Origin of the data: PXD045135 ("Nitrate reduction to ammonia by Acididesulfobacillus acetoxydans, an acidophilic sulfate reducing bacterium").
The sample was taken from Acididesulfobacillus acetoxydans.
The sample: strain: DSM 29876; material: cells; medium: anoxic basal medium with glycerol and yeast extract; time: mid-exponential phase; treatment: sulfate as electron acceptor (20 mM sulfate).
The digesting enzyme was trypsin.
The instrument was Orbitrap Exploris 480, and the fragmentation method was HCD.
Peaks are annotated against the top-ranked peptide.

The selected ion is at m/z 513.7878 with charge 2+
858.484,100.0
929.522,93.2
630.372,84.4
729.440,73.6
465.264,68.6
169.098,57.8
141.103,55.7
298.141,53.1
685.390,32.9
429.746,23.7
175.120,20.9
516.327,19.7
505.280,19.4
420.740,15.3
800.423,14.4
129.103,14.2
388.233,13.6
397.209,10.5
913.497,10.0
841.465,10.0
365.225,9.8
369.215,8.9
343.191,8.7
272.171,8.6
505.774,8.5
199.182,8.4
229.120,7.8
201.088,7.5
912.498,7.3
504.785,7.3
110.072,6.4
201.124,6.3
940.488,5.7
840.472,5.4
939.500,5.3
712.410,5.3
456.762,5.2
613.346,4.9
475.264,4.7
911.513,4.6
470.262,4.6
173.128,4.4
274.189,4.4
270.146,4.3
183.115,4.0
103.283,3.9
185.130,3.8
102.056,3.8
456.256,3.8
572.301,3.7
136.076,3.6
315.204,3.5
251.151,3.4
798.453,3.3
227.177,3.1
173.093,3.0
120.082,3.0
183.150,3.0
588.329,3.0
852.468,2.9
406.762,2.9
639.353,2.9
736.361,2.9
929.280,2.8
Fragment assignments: 102.056 (E immonium), 141.103 (a2), 169.098 (b2), 173.093 (AE-CO internal), 175.120 (y1), 201.088 (AE internal), 201.124 (EV-CO internal), 229.120 (EV internal), 270.146 (a3), 274.189 (y2), 298.141 (b3), 365.225 (y6^2), 369.215 (a4), 388.233 (y3), 397.209 (b4), 420.740 (y7-H2O^2), 429.746 (y7^2), 456.256 (y8-H2O^2), 465.264 (y8^2), 504.785 (precursor-H2O^2), 505.280 (precursor-NH3^2), 516.327 (y4), 613.346 (y5-NH3), 630.372 (y5), 639.353 (b6), 712.410 (y6-NH3), 729.440 (y6), 736.361 (b7-NH3), 840.472 (y7-H2O), 841.465 (y7-NH3), 852.468 (b8), 858.484 (y7), 911.513 (y8-H2O), 912.498 (y8-NH3), 929.522 (y8)
First choice: PAEVNKNVR
Conf.: 90%
PTMs: none
Chemical formula: C43H75N15O14
Bond coverage: 8 of 8
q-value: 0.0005
From protein: Acetolactate synthase (DEACI_2360, A0A8S0VX83)
Location: 303-311
Termini: one end was not made by the enzyme